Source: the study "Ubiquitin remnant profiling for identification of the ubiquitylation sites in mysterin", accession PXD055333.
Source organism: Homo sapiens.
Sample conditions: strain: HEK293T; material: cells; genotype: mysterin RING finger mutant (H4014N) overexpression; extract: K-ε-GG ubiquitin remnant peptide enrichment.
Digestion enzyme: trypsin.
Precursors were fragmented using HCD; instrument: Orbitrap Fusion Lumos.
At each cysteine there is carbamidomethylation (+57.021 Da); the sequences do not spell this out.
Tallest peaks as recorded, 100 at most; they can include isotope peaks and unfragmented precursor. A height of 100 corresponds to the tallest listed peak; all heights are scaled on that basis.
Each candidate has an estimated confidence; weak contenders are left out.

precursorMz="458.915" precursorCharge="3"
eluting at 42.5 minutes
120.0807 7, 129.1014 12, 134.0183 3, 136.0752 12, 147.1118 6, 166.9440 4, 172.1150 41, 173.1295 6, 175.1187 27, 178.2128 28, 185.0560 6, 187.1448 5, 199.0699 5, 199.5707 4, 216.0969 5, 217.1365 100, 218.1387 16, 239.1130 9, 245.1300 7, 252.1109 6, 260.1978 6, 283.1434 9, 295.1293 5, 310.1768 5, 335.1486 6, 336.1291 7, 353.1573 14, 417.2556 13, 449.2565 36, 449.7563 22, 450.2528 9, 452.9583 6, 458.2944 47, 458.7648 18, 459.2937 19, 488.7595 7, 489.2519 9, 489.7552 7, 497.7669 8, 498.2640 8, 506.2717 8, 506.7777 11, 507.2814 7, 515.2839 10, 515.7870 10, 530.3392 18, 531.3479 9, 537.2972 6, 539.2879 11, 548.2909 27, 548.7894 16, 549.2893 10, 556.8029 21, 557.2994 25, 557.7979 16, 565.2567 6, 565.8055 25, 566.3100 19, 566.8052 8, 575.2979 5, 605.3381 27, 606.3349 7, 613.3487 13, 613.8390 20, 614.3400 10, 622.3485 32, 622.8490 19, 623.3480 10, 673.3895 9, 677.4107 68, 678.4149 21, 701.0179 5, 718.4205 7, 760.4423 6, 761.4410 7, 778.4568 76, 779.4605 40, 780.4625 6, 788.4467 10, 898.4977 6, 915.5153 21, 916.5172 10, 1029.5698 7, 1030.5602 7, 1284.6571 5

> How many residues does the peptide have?
The peptide has 10 residues.

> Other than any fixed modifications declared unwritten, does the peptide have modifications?
Yes, list a diglycine remnant of ubiquitin on K9.

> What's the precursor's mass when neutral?
1373.723 Da [(m/z − 1.00728) × 3].

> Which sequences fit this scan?
MLTNHTFIK[+114.0429]R - confident

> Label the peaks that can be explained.
175.1187 is y1 | 417.2556 is y2 | 530.3392 is y3 | 677.4107 is y4 | 778.4568 is y5 | 915.5153 is y6 | 1029.5698 is y7 | 515.2839 is y7++ | 565.8055 is y8++ | 622.3485 is y9++ | 245.1300 is b2 | 760.4423 is y5-H2O | 761.4410 is y5-NH3 | 898.4977 is y6-NH3 | 449.2565 is y6-H2O++ | 506.2717 is y7-H2O++ | 506.7777 is y7-NH3++ | 556.8029 is y8-H2O++ | 557.2994 is y8-NH3++ | 613.3487 is y9-H2O++ | 613.8390 is y9-NH3++ | 217.1365 is a2 | 216.0969 is internal TN | 239.1130 is internal HT | 252.1109 is internal NH | 335.1486 is internal TNH-H2O | 353.1573 is internal TNH | 120.0807 is Imm-F | 218.1387 is a2 isotope | 449.7563 is y6-H2O++ isotope | 507.2814 is y7-NH3++ isotope | 515.7870 is y7++ isotope | 557.7979 is y8-NH3++ isotope | 566.3100 is y8++ isotope | 614.3400 is y9-NH3++ isotope | 622.8490 is y9++ isotope | 623.3480 is y9++ 2nd isotope | 678.4149 is y4 isotope | 779.4605 is y5 isotope | 780.4625 is y5 2nd isotope | 916.5172 is y6 isotope

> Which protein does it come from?
Dual specificity mitogen-activated protein kinase kinase 2 (MAP2K2, P36507), residues 362 to 371.

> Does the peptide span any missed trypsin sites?
None present.

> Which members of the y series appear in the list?
y1, y2, y3, y4, y5, y6, y7, y8 and y9.

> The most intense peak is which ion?
The peak at m/z 217.1365 comes from a2, that is, the first 2 residues (ML), charge 1+, minus CO.